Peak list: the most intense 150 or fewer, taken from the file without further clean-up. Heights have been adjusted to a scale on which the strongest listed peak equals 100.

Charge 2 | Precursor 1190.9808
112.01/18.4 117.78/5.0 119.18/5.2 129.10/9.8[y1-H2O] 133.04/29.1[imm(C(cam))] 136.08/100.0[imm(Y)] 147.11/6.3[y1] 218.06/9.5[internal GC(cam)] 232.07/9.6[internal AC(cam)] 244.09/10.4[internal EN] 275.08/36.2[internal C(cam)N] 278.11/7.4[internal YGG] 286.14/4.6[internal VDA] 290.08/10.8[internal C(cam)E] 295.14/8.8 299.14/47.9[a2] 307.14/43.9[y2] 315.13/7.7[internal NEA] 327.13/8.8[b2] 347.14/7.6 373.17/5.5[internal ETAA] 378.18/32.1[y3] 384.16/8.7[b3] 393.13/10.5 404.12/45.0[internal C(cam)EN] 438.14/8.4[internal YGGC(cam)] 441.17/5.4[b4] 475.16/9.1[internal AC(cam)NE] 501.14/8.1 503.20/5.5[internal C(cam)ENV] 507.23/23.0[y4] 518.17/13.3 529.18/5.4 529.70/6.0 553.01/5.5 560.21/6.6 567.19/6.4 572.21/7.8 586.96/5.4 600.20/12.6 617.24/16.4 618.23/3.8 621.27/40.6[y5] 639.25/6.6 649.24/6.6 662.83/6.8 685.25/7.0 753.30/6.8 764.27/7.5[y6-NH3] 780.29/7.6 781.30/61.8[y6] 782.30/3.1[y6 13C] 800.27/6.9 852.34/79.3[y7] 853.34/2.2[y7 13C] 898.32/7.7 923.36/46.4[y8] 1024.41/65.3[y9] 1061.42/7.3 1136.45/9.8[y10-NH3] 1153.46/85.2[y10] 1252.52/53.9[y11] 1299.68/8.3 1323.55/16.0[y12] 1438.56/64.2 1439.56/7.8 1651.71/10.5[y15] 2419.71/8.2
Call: YYGGC(cam)ENVDAVETAAC(cam)NEAC(cam)K
Chance of being right: 0.99
PTMs: carbamidomethylation on C5, carbamidomethylation on C16 and carbamidomethylation on C20 | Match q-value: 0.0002 | From protein: Serine hydroxymethyltransferase (glyA, S6A353) | Location: 86-106 | Measured neutral mass: 2379.947 Da | Stretches of unproven order: C5-E6, N7-D9

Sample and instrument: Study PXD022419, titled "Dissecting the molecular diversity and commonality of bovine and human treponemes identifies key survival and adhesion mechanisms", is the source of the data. Sample details: organism: Treponema pedis; material: cell pellet. The sample was digested using trypsin. MS instrument: Q Exactive.